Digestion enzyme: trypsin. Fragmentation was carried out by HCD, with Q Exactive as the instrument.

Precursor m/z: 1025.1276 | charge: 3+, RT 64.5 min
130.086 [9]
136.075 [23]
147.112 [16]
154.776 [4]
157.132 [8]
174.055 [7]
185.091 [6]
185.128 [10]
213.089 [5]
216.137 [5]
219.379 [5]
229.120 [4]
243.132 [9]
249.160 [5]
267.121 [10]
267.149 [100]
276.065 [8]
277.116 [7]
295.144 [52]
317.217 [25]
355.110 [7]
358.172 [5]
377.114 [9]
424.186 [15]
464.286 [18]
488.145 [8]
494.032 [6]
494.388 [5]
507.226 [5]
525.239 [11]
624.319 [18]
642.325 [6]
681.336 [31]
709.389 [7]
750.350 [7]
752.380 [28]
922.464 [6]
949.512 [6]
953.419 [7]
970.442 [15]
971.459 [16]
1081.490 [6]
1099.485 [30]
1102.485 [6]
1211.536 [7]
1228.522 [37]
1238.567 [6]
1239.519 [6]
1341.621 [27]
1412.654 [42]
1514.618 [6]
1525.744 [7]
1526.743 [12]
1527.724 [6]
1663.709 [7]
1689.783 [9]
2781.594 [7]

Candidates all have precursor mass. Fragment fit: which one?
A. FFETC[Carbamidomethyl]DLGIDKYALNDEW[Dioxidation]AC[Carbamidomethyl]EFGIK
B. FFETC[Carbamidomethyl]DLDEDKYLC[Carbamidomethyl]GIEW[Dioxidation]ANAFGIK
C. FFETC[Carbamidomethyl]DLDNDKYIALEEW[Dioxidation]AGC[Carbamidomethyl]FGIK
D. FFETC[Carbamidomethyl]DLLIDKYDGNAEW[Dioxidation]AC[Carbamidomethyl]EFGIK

(C)

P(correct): 90%
Fragment assignments: a2 (267.149) | b2 (295.144) | y12 (1412.654) | y10 (1228.522) | y6 (681.336) | y9 (1099.485) | y7 (752.380) | y11 (1341.621) | y3 (317.217) | Imm-Y (136.075) | y5 (624.319) | y4 (464.286) | y1 (147.112) | y8 (970.442) | b3 (424.186) | y13 isotope (1526.743) | b4 (525.239) | IA internal (185.128) | y1-NH3 (130.086) | TC[Carbamidomethyl]D internal (377.114) | LE internal (243.132) | IA-CO internal (157.132) | C[Carbamidomethyl]D internal (276.065) | FE internal (277.116) | y13 (1525.744) | y8-NH3 (953.419) | y9-H2O (1081.490) | b4-H2O (507.226) | NDK internal (358.172) | DL internal (229.120)